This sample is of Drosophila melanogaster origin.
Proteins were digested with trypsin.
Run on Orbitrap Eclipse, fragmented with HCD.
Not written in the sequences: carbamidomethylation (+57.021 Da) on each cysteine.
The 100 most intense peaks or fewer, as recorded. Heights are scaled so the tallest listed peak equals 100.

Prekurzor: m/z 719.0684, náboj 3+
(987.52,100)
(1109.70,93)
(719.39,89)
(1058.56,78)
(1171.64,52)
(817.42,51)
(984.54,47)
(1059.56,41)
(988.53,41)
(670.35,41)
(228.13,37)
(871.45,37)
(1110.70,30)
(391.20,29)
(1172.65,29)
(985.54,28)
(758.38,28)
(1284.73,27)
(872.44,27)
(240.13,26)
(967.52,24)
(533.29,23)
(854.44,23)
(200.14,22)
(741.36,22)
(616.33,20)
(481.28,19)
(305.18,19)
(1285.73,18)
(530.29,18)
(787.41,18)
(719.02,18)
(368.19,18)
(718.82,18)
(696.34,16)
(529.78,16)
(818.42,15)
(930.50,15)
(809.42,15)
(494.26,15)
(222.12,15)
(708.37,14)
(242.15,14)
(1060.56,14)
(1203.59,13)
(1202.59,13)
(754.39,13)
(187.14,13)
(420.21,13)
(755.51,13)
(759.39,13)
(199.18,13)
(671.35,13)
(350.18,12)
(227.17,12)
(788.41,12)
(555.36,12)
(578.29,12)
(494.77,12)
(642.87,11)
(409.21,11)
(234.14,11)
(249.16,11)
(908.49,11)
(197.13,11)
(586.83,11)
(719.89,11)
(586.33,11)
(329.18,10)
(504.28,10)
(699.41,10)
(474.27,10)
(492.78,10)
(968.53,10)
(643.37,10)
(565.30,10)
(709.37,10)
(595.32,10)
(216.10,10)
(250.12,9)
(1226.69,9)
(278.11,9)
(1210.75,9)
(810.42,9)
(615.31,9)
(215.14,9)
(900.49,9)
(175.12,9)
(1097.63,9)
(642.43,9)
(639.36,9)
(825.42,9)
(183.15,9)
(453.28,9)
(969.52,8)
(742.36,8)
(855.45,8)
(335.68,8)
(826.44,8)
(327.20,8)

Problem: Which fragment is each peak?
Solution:
987.52  y9
1058.56  y10
1171.64  y11
817.42  y7
984.54  b8
1059.56  y10 13C
988.53  y9 13C
670.35  y6
228.13  int(LN)
391.20  int(LNY)
1172.65  y11 13C
985.54  b8 13C
758.38  b6
1284.73  y12
240.13  b2
967.52  b8-17
533.29  y5
854.44  b7-17
200.14  int(LN-28)
741.36  b6-17
481.28  b4
305.18  y3
1285.73  y12 13C
530.29  y10^2 13C
368.19  b3
529.78  y10^2
818.42  y7 13C
930.50  y8
494.26  y9^2
222.12  b2-18
242.15  int(QL)
1060.56  y10 13C2
420.21  y4
759.39  b6 13C
199.18  int(LL-28)
671.35  y6 13C
350.18  b3-18
227.17  int(LL)
578.29  b5-17
494.77  y9^2 13C
642.87  y12^2
409.21  y7^2
234.14  y2
586.83  y11^2 13C
586.33  y11^2
504.28  int(LNYL)
699.41  y13^2
492.78  b8^2
968.53  b8-17 13C
643.37  y12^2 13C
595.32  b5
250.12  int(NY-28)
278.11  int(NY)
1097.63  b9
639.36  y17^3
453.28  a4
969.52  b8-17 13C2
742.36  b6-17 13C
855.45  b7-17 13C
335.68  y6^2

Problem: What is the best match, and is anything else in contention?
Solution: (-17.03)-QKQLNYLLLAGLFHLDASK (99%)
Probably mixed in: TRPGDIFLSSTAVLMAEFAK (3+, m/z 718.71): y5 565.30, y6 696.34, b7 787.41, y7 809.42, b8 900.49, y8 908.49